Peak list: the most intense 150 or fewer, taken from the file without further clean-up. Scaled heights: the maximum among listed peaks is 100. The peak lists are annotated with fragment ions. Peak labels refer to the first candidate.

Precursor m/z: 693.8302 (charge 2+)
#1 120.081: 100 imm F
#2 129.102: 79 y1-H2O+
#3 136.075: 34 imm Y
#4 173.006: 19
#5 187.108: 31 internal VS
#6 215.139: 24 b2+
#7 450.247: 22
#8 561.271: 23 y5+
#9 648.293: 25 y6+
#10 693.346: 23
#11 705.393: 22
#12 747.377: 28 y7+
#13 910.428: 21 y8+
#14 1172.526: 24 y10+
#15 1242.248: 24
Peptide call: LTDFYVSPDMAK
Confidence: 0.90
Mods: none
Elemental formula: C63H95N13O20S
Calculated monoisotopic mass: 1385.6537 Da
Share of listed intensity explained: 78%
Bonds covered: 5 of 11
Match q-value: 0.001
Protein: NAD-dependent epimerase/dehydratase domain-containing protein (THAPSDRAFT_21300, B8BUH2)
Neutral mass: 1385.646 Da
Order not fixed by the main ion series: L1-T2, D3-F4, P8-K12

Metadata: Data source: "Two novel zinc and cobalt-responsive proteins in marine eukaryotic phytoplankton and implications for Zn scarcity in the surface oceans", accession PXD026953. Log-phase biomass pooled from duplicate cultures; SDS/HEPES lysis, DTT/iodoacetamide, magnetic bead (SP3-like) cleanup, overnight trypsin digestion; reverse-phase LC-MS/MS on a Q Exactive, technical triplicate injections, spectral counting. Sample conditions: organism: Thalassiosira pseudonana; strain: CCMP1335; material: whole cells; treatment: zinc added (no cobalt); time: log phase; medium: EDTA-buffered trace metal seawater medium. Proteins were proteolysed with trypsin. The data come from Q Exactive.